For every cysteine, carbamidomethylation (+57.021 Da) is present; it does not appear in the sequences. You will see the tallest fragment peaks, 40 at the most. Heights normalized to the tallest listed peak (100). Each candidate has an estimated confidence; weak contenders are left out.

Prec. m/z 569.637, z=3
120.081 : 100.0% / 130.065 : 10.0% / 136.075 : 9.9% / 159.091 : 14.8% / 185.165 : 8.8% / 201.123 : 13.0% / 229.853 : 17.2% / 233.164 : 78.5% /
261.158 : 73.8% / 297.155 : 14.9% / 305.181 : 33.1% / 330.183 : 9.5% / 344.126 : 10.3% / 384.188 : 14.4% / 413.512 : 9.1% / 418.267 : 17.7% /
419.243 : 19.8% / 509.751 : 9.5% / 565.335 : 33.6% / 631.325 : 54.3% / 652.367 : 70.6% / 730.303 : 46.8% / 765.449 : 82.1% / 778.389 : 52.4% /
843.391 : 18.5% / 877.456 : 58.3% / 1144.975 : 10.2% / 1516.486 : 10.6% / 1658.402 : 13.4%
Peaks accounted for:
ion	m/z
y3	305.181
y4	418.267
y5	565.335
y6	652.367
y7	765.449
b4	384.188
b8	730.303
b9	843.391
y4-NH3 2+	201.123
internal FL-CO	233.164
internal FL	261.158
internal PAQ	297.155
Imm-F	120.081
Putative IDs:
* SPAQSSGDLVLSFLGTK [near certain]
PTMs: none | Molecular formula: C75H123N19O26 | Calculated monoisotopic mass: 1705.8887 Da | Explained intensity: 65% | Bonds covered: 8 of 16 | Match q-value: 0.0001 | Taxon: Toxoplasma gondii

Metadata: Source organism: Toxoplasma gondii GT1. The sample was digested using trypsin. Note that the instrument was Q Exactive Plus.